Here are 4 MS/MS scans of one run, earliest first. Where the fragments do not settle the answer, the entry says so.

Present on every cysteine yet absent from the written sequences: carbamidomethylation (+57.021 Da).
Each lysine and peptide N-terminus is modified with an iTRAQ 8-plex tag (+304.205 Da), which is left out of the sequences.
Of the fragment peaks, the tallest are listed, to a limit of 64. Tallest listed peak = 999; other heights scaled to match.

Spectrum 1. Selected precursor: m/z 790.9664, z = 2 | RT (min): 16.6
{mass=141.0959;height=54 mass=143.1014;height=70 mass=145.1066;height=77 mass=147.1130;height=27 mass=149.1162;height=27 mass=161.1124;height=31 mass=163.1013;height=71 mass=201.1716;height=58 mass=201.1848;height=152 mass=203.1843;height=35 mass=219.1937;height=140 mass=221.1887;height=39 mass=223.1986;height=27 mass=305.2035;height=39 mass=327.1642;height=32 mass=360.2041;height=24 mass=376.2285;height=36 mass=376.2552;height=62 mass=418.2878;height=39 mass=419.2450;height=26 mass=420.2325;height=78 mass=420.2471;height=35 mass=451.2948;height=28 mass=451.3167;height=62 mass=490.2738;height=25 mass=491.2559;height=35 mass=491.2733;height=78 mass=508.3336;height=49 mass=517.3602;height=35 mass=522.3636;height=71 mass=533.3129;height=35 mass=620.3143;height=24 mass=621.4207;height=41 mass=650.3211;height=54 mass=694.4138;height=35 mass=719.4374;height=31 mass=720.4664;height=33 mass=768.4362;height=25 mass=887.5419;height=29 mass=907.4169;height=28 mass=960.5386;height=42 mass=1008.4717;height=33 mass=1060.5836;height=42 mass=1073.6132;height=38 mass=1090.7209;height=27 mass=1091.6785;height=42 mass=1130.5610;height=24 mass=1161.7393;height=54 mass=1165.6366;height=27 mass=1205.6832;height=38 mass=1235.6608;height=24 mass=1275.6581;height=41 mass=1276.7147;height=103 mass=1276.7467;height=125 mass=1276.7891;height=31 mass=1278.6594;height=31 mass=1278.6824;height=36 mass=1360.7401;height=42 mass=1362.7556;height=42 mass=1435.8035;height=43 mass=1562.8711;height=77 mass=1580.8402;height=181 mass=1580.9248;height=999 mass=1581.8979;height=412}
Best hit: AN[Deamidated]EAGIVLGK [low]
Labelled peaks:
{mass=141.0959;height=54 [?] mass=143.1014;height=70 [?] mass=145.1066;height=77 [?] mass=147.1130;height=27 [?] mass=149.1162;height=27 [?] mass=161.1124;height=31 [?] mass=163.1013;height=71 [?] mass=201.1716;height=58 [?] mass=201.1848;height=152 [?] mass=203.1843;height=35 [?] mass=219.1937;height=140 [?] mass=221.1887;height=39 [?] mass=223.1986;height=27 [?] mass=305.2035;height=39 [?] mass=327.1642;height=32 [?] mass=360.2041;height=24 [?] mass=376.2285;height=36 [?] mass=376.2552;height=62 [b1] mass=418.2878;height=39 [?] mass=419.2450;height=26 [?] mass=420.2325;height=78 [?] mass=420.2471;height=35 [?] mass=451.2948;height=28 [?] mass=451.3167;height=62 [y1] mass=490.2738;height=25 [?] mass=491.2559;height=35 [?] mass=491.2733;height=78 [b2] mass=508.3336;height=49 [y2] mass=517.3602;height=35 [?] mass=522.3636;height=71 [?] mass=533.3129;height=35 [?] mass=620.3143;height=24 [b3] mass=621.4207;height=41 [y3] mass=650.3211;height=54 [?] mass=694.4138;height=35 [?] mass=719.4374;height=31 [?] mass=720.4664;height=33 [?] mass=768.4362;height=25 [?] mass=887.5419;height=29 [?] mass=907.4169;height=28 [?] mass=960.5386;height=42 [b7] mass=1008.4717;height=33 [?] mass=1060.5836;height=42 [?] mass=1073.6132;height=38 [b8] mass=1090.7209;height=27 [?] mass=1091.6785;height=42 [?] mass=1130.5610;height=24 [?] mass=1161.7393;height=54 [?] mass=1165.6366;height=27 [?] mass=1205.6832;height=38 [y9] mass=1235.6608;height=24 [?] mass=1275.6581;height=41 [?] mass=1276.7147;height=103 [?] mass=1276.7467;height=125 [?] mass=1276.7891;height=31 [?] mass=1278.6594;height=31 [?] mass=1278.6824;height=36 [?] mass=1360.7401;height=42 [?] mass=1362.7556;height=42 [?] mass=1435.8035;height=43 [?] mass=1562.8711;height=77 [?] mass=1580.8402;height=181 [?] mass=1580.9248;height=999 [?] mass=1581.8979;height=412 [?]}

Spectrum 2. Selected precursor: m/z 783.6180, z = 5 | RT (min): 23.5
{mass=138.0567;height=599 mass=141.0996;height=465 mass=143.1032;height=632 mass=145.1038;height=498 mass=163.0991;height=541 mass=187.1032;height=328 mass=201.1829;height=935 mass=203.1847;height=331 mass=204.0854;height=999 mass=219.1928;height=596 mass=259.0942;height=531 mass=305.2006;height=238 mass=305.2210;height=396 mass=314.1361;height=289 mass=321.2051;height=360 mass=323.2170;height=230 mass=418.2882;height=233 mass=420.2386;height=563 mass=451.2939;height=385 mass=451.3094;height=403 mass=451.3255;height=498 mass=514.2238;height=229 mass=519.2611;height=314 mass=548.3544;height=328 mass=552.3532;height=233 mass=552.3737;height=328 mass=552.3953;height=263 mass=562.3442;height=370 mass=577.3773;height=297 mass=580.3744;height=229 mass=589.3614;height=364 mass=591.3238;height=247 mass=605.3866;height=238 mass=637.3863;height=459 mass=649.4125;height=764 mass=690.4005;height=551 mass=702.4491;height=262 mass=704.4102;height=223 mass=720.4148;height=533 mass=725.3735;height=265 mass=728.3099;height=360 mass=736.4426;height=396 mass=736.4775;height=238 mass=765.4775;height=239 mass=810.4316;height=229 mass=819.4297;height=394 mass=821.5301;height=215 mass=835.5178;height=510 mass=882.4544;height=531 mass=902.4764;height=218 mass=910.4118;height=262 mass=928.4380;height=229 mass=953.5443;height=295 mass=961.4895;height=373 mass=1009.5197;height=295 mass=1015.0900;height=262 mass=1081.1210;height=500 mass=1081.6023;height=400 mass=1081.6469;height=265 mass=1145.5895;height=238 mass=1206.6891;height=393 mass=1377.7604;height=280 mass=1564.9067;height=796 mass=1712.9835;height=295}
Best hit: DKPAANN[Deamidated]GASTSGASVPAVESDEISIVSPTK via the M+1 peak [very low]; else DKPAAN[Deamidated]NGASTSGASVPAVESDEISIVSPTK via the M+1 peak [very low]
Labelled peaks for the leading candidate:
{mass=138.0567;height=599 [?] mass=141.0996;height=465 [?] mass=143.1032;height=632 [?] mass=145.1038;height=498 [?] mass=163.0991;height=541 [?] mass=187.1032;height=328 [?] mass=201.1829;height=935 [?] mass=203.1847;height=331 [?] mass=204.0854;height=999 [?] mass=219.1928;height=596 [?] mass=259.0942;height=531 [?] mass=305.2006;height=238 [?] mass=305.2210;height=396 [?] mass=314.1361;height=289 [?] mass=321.2051;height=360 [?] mass=323.2170;height=230 [?] mass=418.2882;height=233 [?] mass=420.2386;height=563 [b1] mass=451.2939;height=385 [?] mass=451.3094;height=403 [?] mass=451.3255;height=498 [y1] mass=514.2238;height=229 [?] mass=519.2611;height=314 [?] mass=548.3544;height=328 [?] mass=552.3532;height=233 [?] mass=552.3737;height=328 [y2] mass=552.3953;height=263 [?] mass=562.3442;height=370 [?] mass=577.3773;height=297 [?] mass=580.3744;height=229 [?] mass=589.3614;height=364 [?] mass=591.3238;height=247 [?] mass=605.3866;height=238 [?] mass=637.3863;height=459 [?] mass=649.4125;height=764 [y3] mass=690.4005;height=551 [?] mass=702.4491;height=262 [?] mass=704.4102;height=223 [?] mass=720.4148;height=533 [?] mass=725.3735;height=265 [?] mass=728.3099;height=360 [?] mass=736.4426;height=396 [y4] mass=736.4775;height=238 [?] mass=765.4775;height=239 [?] mass=810.4316;height=229 [b11-NH3(2+)] mass=819.4297;height=394 [?] mass=821.5301;height=215 [?] mass=835.5178;height=510 [y5] mass=882.4544;height=531 [b13-NH3(2+)] mass=902.4764;height=218 [?] mass=910.4118;height=262 [?] mass=928.4380;height=229 [?] mass=953.5443;height=295 [?] mass=961.4895;height=373 [b15-NH3(2+)] mass=1009.5197;height=295 [?] mass=1015.0900;height=262 [?] mass=1081.1210;height=500 [?] mass=1081.6023;height=400 [?] mass=1081.6469;height=265 [?] mass=1145.5895;height=238 [?] mass=1206.6891;height=393 [?] mass=1377.7604;height=280 [b8] mass=1564.9067;height=796 [?] mass=1712.9835;height=295 [?]}

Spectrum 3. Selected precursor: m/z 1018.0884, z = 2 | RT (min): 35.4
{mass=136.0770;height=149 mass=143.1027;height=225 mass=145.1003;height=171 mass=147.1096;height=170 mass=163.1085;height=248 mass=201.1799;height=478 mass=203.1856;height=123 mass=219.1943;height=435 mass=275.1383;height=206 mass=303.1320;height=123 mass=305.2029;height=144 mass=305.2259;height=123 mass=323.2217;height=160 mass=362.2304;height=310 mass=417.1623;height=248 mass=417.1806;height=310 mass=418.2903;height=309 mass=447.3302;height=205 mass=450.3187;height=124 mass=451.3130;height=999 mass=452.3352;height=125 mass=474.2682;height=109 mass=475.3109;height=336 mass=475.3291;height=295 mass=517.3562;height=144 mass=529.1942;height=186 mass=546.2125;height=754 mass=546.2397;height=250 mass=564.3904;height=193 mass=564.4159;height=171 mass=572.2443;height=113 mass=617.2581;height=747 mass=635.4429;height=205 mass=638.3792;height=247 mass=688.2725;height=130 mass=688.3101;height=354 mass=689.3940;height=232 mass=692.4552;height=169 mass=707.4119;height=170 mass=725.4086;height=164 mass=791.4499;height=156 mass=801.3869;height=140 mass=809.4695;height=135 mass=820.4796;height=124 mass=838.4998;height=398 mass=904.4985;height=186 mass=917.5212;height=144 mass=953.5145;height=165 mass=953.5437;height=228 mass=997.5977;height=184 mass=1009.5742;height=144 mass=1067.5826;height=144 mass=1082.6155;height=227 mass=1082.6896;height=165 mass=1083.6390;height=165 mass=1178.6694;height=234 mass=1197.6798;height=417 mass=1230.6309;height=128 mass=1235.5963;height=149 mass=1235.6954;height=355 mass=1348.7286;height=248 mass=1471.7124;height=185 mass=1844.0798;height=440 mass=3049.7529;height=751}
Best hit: GIYSLN[Deamidated]NYLQIK [medium]; else GIYSLNN[Deamidated]YLQIK [very low]
The peaks do not settle the modification site.
Protein's organism: Arachis hypogaea
Labelled peaks for the leading candidate:
{mass=136.0770;height=149 [imm Y] mass=143.1027;height=225 [?] mass=145.1003;height=171 [?] mass=147.1096;height=170 [?] mass=163.1085;height=248 [?] mass=201.1799;height=478 [?] mass=203.1856;height=123 [?] mass=219.1943;height=435 [?] mass=275.1383;height=206 [?] mass=303.1320;height=123 [?] mass=305.2029;height=144 [?] mass=305.2259;height=123 [?] mass=323.2217;height=160 [?] mass=362.2304;height=310 [b1] mass=417.1623;height=248 [?] mass=417.1806;height=310 [?] mass=418.2903;height=309 [?] mass=447.3302;height=205 [a2] mass=450.3187;height=124 [?] mass=451.3130;height=999 [y1] mass=452.3352;height=125 [?] mass=474.2682;height=109 [?] mass=475.3109;height=336 [b2] mass=475.3291;height=295 [?] mass=517.3562;height=144 [?] mass=529.1942;height=186 [?] mass=546.2125;height=754 [?] mass=546.2397;height=250 [?] mass=564.3904;height=193 [y2] mass=564.4159;height=171 [?] mass=572.2443;height=113 [?] mass=617.2581;height=747 [?] mass=635.4429;height=205 [?] mass=638.3792;height=247 [b3] mass=688.2725;height=130 [?] mass=688.3101;height=354 [?] mass=689.3940;height=232 [?] mass=692.4552;height=169 [y3] mass=707.4119;height=170 [b4-H2O] mass=725.4086;height=164 [b4] mass=791.4499;height=156 [?] mass=801.3869;height=140 [?] mass=809.4695;height=135 [?] mass=820.4796;height=124 [b5-H2O] mass=838.4998;height=398 [b5] mass=904.4985;height=186 [?] mass=917.5212;height=144 [?] mass=953.5145;height=165 [b6] mass=953.5437;height=228 [?] mass=997.5977;height=184 [?] mass=1009.5742;height=144 [parent-NH3(2+)] mass=1067.5826;height=144 [b7] mass=1082.6155;height=227 [?] mass=1082.6896;height=165 [?] mass=1083.6390;height=165 [?] mass=1178.6694;height=234 [?] mass=1197.6798;height=417 [y7] mass=1230.6309;height=128 [b8] mass=1235.5963;height=149 [?] mass=1235.6954;height=355 [?] mass=1348.7286;height=248 [?] mass=1471.7124;height=185 [?] mass=1844.0798;height=440 [?] mass=3049.7529;height=751 [?]}

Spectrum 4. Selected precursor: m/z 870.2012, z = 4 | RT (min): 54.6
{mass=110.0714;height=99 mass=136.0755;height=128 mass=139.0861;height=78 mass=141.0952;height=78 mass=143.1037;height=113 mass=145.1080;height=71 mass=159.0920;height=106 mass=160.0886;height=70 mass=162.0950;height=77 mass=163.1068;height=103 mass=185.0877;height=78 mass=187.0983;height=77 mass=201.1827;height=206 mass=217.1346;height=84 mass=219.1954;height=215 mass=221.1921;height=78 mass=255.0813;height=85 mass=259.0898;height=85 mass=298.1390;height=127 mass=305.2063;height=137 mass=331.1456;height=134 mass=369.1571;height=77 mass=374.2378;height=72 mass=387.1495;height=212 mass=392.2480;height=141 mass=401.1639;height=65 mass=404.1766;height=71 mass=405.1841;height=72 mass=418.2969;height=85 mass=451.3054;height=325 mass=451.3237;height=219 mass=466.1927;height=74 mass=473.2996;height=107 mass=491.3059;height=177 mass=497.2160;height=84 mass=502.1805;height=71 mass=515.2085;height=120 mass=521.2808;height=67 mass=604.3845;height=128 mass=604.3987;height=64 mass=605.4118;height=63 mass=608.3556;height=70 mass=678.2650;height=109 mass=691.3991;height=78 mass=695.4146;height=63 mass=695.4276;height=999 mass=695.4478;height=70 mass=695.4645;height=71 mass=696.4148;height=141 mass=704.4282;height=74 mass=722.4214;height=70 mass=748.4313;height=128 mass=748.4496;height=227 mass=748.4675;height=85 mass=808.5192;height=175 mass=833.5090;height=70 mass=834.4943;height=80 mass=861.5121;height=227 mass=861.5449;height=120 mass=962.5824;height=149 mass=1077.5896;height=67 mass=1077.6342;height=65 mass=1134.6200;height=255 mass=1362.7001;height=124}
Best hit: SVLSGITN[Deamidated]GIDVTEWDPSSDQYIPFK [medium]; else SVLSGITNGIDVTEWDPSSDQYIPFK via the M+1 peak [very low]
The extra dalton could be deamidation or an isotope peak.
Labelled peaks for the leading candidate:
{mass=110.0714;height=99 [?] mass=136.0755;height=128 [imm Y] mass=139.0861;height=78 [?] mass=141.0952;height=78 [?] mass=143.1037;height=113 [?] mass=145.1080;height=71 [?] mass=159.0920;height=106 [imm W] mass=160.0886;height=70 [?] mass=162.0950;height=77 [?] mass=163.1068;height=103 [?] mass=185.0877;height=78 [?] mass=187.0983;height=77 [?] mass=201.1827;height=206 [?] mass=217.1346;height=84 [?] mass=219.1954;height=215 [?] mass=221.1921;height=78 [?] mass=255.0813;height=85 [?] mass=259.0898;height=85 [?] mass=298.1390;height=127 [?] mass=305.2063;height=137 [?] mass=331.1456;height=134 [?] mass=369.1571;height=77 [?] mass=374.2378;height=72 [?] mass=387.1495;height=212 [internal DPSS] mass=392.2480;height=141 [b1] mass=401.1639;height=65 [internal N[Deamidated]GID] mass=404.1766;height=71 [?] mass=405.1841;height=72 [?] mass=418.2969;height=85 [?] mass=451.3054;height=325 [?] mass=451.3237;height=219 [y1] mass=466.1927;height=74 [?] mass=473.2996;height=107 [b2-H2O] mass=491.3059;height=177 [b2] mass=497.2160;height=84 [?] mass=502.1805;height=71 [?] mass=515.2085;height=120 [internal PSSDQ] mass=521.2808;height=67 [?] mass=604.3845;height=128 [?] mass=604.3987;height=64 [b3] mass=605.4118;height=63 [?] mass=608.3556;height=70 [?] mass=678.2650;height=109 [?] mass=691.3991;height=78 [?] mass=695.4146;height=63 [?] mass=695.4276;height=999 [?] mass=695.4478;height=70 [y3] mass=695.4645;height=71 [?] mass=696.4148;height=141 [?] mass=704.4282;height=74 [?] mass=722.4214;height=70 [?] mass=748.4313;height=128 [?] mass=748.4496;height=227 [b5] mass=748.4675;height=85 [?] mass=808.5192;height=175 [y4] mass=833.5090;height=70 [?] mass=834.4943;height=80 [?] mass=861.5121;height=227 [?] mass=861.5449;height=120 [b6] mass=962.5824;height=149 [b7] mass=1077.5896;height=67 [b8] mass=1077.6342;height=65 [?] mass=1134.6200;height=255 [b9] mass=1362.7001;height=124 [?]}

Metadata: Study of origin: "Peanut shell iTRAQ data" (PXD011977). Organism of origin: Arachis hypogaea. Experimental condition: run type: fraction series; material: shell; extract: high-pH reversed-phase peptide fraction; itraq channels: mixed treatment conditions. Protease for the digest: trypsin. Acquired on TripleTOF 5600.